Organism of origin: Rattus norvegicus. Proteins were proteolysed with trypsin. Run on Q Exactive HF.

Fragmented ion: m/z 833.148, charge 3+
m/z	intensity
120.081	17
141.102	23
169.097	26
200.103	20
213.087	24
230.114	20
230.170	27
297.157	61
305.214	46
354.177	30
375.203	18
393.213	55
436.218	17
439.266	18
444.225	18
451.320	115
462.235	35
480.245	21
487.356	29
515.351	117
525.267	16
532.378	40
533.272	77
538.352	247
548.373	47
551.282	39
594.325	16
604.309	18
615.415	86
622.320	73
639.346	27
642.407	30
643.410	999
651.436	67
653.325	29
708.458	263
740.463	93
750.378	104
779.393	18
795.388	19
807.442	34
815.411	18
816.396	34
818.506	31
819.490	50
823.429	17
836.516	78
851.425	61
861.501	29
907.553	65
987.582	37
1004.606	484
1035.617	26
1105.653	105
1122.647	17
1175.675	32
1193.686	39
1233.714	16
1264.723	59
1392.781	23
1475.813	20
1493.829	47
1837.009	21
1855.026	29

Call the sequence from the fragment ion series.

With m/z 833.148 and charge 3+, the precursor has a neutral mass of 2496.422 Da.

y series, read from the C-terminus, beginning at water plus a proton (19.018):
y1 451.320: +432.302 = K(+304.21)
y2 538.352: +87.032 = S
y3 651.436: +113.084 = L/I
y4 708.458: +57.022 = G
y5 836.516: +128.058 = Q
y6 907.553: +71.037 = A
y7 1004.606: +97.053 = P
y8 1105.653: +101.047 = T
y9 1233.714: +128.061 = Q
y? 1855.026: +621.312 = a gap, not read here
MH+ minus the last y ion: 642.40 = a gap, not read here

b series from the N-terminal end, starting value H+ (1.007):
b2 515.351: +514.344 = a gap that fits L/I + P, after taking off the terminal +304.21 (order open)
b3 643.410: +128.059 = Q
b4 740.463: +97.053 = P
b? 1035.617: +295.154 = a gap, not read here
b? 1122.647: +87.030 = S
b? 1193.686: +71.039 = A
b? 1264.723: +71.037 = A
b? 1392.781: +128.058 = Q
b? 1493.829: +101.048 = T

These singly charged ions give only part of the sequence: [514.344]QP[295.154]SAAQTPAQGLSK(tmtpro). L = Leu or Ile.

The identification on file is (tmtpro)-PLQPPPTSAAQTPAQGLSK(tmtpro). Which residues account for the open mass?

514.344: (tmtpro)-PL, 514.344 by calculation
295.154: PPT, 295.153 by calculation
Whole peptide: calculated 2496.420 Da, measured 2496.422.

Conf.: firm, 99%
Interpreted peaks:
  643.410 b(3)
  1004.606 y(7)
  708.458 y(4)
  538.352 y(2)
  515.351 b(2)
  451.320 y(1)
  1105.653 y(8)
  740.463 b(4)
  615.415 a(3)
  836.516 y(5)
  651.436 y(3)
  907.553 y(6)
  297.157 int. PAQ
  1264.723 b(10)
  393.213 int. PPPT
  1493.829 b(12)
  305.214 whole tag
  1193.686 b(9)
  551.282 int. PPPTSA
  987.582 y(7)-NH3
  1175.675 b(9)-H2O
  818.506 y(5)-H2O
  354.177 int. PAQG
  487.356 a(2)
  1855.026 y(16)
  1035.617 b(7)
  169.097 int. PA
  141.102 int. PA-CO
  1392.781 b(11)
  480.245 int. PPPTS
  1837.009 y(16)-H2O
  1475.813 b(12)-H2O
  230.114 int. QT
  200.103 int. AQ
  1122.647 b(8)
  1233.714 y(9)
  525.267 int. PPTSAA